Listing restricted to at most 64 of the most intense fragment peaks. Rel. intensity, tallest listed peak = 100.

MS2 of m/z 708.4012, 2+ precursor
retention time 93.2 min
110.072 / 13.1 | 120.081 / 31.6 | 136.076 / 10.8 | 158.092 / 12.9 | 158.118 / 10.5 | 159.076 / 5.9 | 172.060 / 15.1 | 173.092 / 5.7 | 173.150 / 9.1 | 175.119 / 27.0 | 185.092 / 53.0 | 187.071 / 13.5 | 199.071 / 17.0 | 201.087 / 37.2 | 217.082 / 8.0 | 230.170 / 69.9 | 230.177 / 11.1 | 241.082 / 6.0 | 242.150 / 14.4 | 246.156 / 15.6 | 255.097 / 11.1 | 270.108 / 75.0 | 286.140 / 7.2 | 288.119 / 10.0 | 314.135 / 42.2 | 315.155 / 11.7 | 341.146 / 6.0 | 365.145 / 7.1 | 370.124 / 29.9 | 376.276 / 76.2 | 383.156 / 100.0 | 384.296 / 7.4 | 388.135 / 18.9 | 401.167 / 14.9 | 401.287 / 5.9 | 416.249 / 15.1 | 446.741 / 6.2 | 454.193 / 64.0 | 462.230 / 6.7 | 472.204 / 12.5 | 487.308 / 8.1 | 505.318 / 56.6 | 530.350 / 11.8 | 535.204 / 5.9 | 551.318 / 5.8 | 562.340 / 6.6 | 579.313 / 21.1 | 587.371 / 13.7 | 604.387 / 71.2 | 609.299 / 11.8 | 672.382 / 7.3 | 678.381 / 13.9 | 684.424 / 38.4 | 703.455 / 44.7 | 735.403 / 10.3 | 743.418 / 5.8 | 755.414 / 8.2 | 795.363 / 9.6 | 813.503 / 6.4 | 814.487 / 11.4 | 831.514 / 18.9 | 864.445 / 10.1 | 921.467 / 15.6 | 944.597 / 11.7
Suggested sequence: [Acetyl]-AAESALQVVEK[TMT6plex]
Match probability: 0.99
Alternative assignments: none found
Elemental formula: C59[13C]4H107N14[15N]O21
Precursor error: +0.6 ppm
Intensity explained: 63%
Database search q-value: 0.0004
Organism: Homo sapiens
Measured neutral mass: 1414.788 Da
Residues whose order the peaks leave open: A1-A2
Ions assigned:
110.072 / 13.1 = ? | 120.081 / 31.6 = ? | 136.076 / 10.8 = ? | 158.092 / 12.9 = ? | 158.118 / 10.5 = ? | 159.076 / 5.9 = internal-SA | 172.060 / 15.1 = ? | 173.092 / 5.7 = internal-AE-CO | 173.150 / 9.1 = ? | 175.119 / 27.0 = ? | 185.092 / 53.0 = b2 | 187.071 / 13.5 = ? | 199.071 / 17.0 = internal-ES-H2O | 201.087 / 37.2 = internal-AE | 217.082 / 8.0 = internal-ES | 230.170 / 69.9 = tag ion | 230.177 / 11.1 = ? | 241.082 / 6.0 = ? | 242.150 / 14.4 = internal-LQ | 246.156 / 15.6 = ? | 255.097 / 11.1 = ? | 270.108 / 75.0 = internal-AES-H2O | 286.140 / 7.2 = a3 | 288.119 / 10.0 = internal-AES | 314.135 / 42.2 = b3 | 315.155 / 11.7 = ? | 341.146 / 6.0 = ? | 365.145 / 7.1 = ? | 370.124 / 29.9 = ? | 376.276 / 76.2 = y1 | 383.156 / 100.0 = b4-H2O | 384.296 / 7.4 = ? | 388.135 / 18.9 = ? | 401.167 / 14.9 = b4 | 401.287 / 5.9 = ? | 416.249 / 15.1 = ? | 446.741 / 6.2 = ? | 454.193 / 64.0 = b5-H2O | 462.230 / 6.7 = ? | 472.204 / 12.5 = b5 | 487.308 / 8.1 = y2-H2O | 505.318 / 56.6 = y2 | 530.350 / 11.8 = ? | 535.204 / 5.9 = ? | 551.318 / 5.8 = ? | 562.340 / 6.6 = ? | 579.313 / 21.1 = ? | 587.371 / 13.7 = ? | 604.387 / 71.2 = y3 | 609.299 / 11.8 = ? | 672.382 / 7.3 = ? | 678.381 / 13.9 = ? | 684.424 / 38.4 = ? | 703.455 / 44.7 = y4 | 735.403 / 10.3 = ? | 743.418 / 5.8 = ? | 755.414 / 8.2 = ? | 795.363 / 9.6 = ? | 813.503 / 6.4 = y5-H2O | 814.487 / 11.4 = y5-NH3 | 831.514 / 18.9 = y5 | 864.445 / 10.1 = ? | 921.467 / 15.6 = ? | 944.597 / 11.7 = y6

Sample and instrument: Species of origin: Homo sapiens. The proteins underwent trypsin digestion. Mass spectrometer Q Exactive HF, fragmentation HCD.